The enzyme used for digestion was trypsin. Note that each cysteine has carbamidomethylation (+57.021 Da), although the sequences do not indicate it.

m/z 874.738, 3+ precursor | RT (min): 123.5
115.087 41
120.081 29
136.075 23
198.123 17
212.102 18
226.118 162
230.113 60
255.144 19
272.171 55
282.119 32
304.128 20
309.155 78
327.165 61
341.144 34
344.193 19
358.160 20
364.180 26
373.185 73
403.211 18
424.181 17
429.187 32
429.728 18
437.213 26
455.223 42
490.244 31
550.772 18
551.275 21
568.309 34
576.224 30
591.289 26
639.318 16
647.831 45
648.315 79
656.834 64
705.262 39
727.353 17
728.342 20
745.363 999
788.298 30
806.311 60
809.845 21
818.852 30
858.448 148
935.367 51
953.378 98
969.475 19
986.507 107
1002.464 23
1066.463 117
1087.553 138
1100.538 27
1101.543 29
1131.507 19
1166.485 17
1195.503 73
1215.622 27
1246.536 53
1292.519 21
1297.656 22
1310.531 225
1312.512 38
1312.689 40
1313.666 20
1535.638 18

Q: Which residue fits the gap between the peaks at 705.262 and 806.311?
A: Measured gap 101.049 versus residue mass 101.048: a match to threonine (T).

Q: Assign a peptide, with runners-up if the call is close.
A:
1. SGHFM[+15.9949]ETFIEDPQTQLPGTSMPR - firm

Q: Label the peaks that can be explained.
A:
ion	m/z
y2	272.17
y3	403.21
y4	490.24
y5	591.29
y6	648.32
y7	745.36
y7²⁺	373.19
y8	858.45
y8²⁺	429.73
y9	986.51
y10	1087.55
y11	1215.62
y12²⁺	656.83
b3	282.12
b4	429.19
b5	576.22
b6	705.26
b7	806.31
b8	953.38
b9	1066.46
b10	1195.50
b11	1310.53
b13	1535.64
b14²⁺	818.85
y2-NH3	255.14
y7-H2O	727.35
y7-NH3	728.34
y7-H2O²⁺	364.18
y9-NH3	969.48
y12-H2O²⁺	647.83
b7-H2O	788.30
b8-H2O	935.37
b9-CH4SO	1002.46
b10-CH4SO	1131.51
b11-CH4SO	1246.54
b11-H2O	1292.52
b14-H2O²⁺	809.85
int. PQ-CO	198.12
int. QT-H2O	212.10
int. PQ	226.12
int. QT	230.11
int. PQT-H2O	309.16
int. PQT	327.17
int. DPQ	341.14
int. IED	358.16
int. PQTQ	455.22
int. PQTQL	568.31
imm F	120.08